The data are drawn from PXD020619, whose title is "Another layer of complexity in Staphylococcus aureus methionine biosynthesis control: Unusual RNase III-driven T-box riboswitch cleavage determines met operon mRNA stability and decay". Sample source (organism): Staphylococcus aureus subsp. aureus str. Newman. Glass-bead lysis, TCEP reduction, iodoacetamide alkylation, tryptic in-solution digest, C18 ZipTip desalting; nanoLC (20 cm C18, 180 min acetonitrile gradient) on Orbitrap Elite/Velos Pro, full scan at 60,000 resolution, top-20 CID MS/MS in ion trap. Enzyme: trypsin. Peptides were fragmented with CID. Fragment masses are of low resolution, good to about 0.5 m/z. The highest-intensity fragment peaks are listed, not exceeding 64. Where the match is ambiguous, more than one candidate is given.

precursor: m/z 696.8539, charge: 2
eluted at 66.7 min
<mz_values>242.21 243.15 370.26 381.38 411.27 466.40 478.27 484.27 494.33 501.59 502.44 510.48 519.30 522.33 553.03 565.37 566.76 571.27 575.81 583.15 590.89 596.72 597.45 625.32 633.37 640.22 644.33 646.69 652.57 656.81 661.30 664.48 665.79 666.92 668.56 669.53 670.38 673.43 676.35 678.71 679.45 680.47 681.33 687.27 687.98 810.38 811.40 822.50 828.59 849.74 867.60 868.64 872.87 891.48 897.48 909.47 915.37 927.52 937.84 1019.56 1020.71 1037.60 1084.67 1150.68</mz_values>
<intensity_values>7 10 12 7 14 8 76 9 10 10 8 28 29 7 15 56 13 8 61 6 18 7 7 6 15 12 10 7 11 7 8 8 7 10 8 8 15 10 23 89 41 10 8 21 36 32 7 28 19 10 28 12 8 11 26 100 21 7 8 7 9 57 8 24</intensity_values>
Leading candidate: EIIQSQESPFSK, probability 0.99
Modified residues: none | Precursor neutral mass: 1391.693 Da | Residues whose order the peaks leave open: E1-I2, Q6-E7, F10-K12
Peak assignments: 909.47 y8 | 478.27 y4 | 575.81 y10^2+ | 1037.60 y9 | 565.37 y5 | 687.98 precursor-H2O^2+ | 810.38 b7-H2O | 519.30 y9^2+ | 510.48 y9-H2O^2+ | 822.50 y7 | 897.48 b8-H2O | 1150.68 y10 | 828.59 b7 | 891.48 y8-H2O | 243.15 b2 | 484.27 b4 | 571.27 b5 | 466.40 b4-H2O | 1019.56 y9-H2O | 381.38 y3